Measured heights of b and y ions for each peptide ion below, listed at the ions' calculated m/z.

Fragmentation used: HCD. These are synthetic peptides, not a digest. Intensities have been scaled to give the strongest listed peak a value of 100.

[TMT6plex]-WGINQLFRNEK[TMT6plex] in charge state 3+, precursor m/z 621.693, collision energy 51
253.163	1 = y2++,
376.276	36 = y1,
416.250	35 = b1,
473.271	100 = b2,
505.318	15 = y2,
586.355	51 = b3,
619.361	21 = y3,
700.398	48 = b4,
724.415	1 = y10++,
828.457	24 = b5,
922.531	1 = y5,
941.541	4 = b6,
1035.615	1 = y6,
1088.609	3 = b7

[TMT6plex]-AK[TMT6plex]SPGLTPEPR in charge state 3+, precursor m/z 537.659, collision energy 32
175.119	6 = y1,
272.172	70 = y2,
301.207	1 = b1,
329.736	3 = b2++,
373.252	8 = b3++,
450.289	3 = b5++,
498.267	4 = y4,
506.831	10 = b6++,
557.355	28 = b7++,
599.315	2 = y5,
655.885	4 = y10++,
670.403	100 = b9++,
712.399	1 = y6,
745.497	1 = b3,
769.420	1 = y7,
866.473	4 = y8,
953.505	1 = y9,
1012.656	2 = b6,
1113.703	2 = b7

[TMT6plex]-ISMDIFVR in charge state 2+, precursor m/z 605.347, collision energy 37
175.119	53 = y1,
274.187	4 = y2,
343.254	18 = b1,
421.256	6 = y3,
430.286	8 = b2,
534.340	78 = y4,
561.327	6 = b3,
649.367	4 = y5,
676.354	100 = b4,
780.407	4 = y6,
789.438	47 = b5,
867.439	29 = y7,
936.506	30 = b6,
1035.575	9 = b7

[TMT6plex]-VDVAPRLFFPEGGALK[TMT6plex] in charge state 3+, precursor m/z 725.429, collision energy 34
329.239	33 = b1,
376.276	37 = y1,
434.266	20 = b6++,
444.266	100 = b2,
450.771	50 = y7++,
489.360	15 = y2,
490.808	4 = b7++,
524.305	15 = y8++,
543.334	13 = b3,
560.397	7 = y3,
564.342	17 = b8++,
614.371	34 = b4,
617.418	10 = y4,
637.877	32 = b9++,
674.440	50 = y5,
686.403	5 = b10++,
711.424	11 = b5,
750.924	53 = b11++,
780.959	17 = y12++,
803.482	9 = y6,
807.946	6 = b13++,
816.477	18 = y13++,
843.464	12 = b14++,
866.011	94 = y14++,
900.006	12 = b15++,
900.535	57 = y7,
923.525	38 = y15++,
1047.604	6 = y8,
1274.746	3 = b9

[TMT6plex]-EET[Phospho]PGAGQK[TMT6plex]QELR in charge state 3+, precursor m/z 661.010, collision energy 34
175.119	14 = y1,
288.203	15 = y2,
359.213	5 = b1,
488.255	6 = b2,
515.814	1 = y6++,
544.325	5 = y7++,
545.304	1 = y4,
579.843	4 = y8++,
608.354	2 = y9++,
656.880	100 = y10++,
669.269	2 = b3,
847.414	3 = b11++,
903.956	1 = b12++

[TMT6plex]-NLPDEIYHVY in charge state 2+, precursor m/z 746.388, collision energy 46
182.081	2 = y1,
344.213	76 = b1,
418.208	2 = y3,
457.297	82 = b2,
554.350	3 = b3,
669.377	85 = b4,
798.419	100 = b5,
911.504	18 = b6,
1074.567	2 = b7

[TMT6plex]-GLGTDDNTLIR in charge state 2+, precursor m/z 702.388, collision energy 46
175.119	100 = y1,
287.192	46 = b1,
288.203	15 = y2,
400.276	28 = b2,
401.287	11 = y3,
457.297	26 = b3,
502.335	7 = y4,
558.345	15 = b4,
616.378	43 = y5,
673.372	36 = b5,
731.405	20 = y6,
788.399	68 = b6,
846.432	2 = y7,
902.442	30 = b7,
947.479	2 = y8,
1003.489	6 = b8,
1004.501	6 = y9